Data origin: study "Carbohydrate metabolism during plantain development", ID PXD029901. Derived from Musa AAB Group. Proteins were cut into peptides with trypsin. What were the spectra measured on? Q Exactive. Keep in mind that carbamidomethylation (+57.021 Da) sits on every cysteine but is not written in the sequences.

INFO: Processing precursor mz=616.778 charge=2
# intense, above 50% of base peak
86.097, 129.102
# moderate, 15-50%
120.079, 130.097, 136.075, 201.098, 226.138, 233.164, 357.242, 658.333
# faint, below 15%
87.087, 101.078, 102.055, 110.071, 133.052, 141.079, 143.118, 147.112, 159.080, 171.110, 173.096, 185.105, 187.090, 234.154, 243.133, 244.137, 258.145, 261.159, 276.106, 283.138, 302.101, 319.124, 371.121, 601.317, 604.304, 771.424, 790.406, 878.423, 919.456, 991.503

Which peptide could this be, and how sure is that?
1. ADDCIGPEVEK 99%

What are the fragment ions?
86.097 -> Imm-L/I; 102.055 -> Imm-E; 129.102 -> y1-H2O; 147.112 -> y1; 258.145 -> y2-H2O; 302.101 -> b3; 601.317 -> y5; 658.333 -> y6; 771.424 -> y7

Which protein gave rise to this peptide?
Phosphoglycerate kinase (GSMUA_148150.1, A0A804JBL9, Musa acuminata), residues 169 to 179; number of other genes with the same peptide: 2.

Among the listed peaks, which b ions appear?
b3.

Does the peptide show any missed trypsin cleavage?
There are none.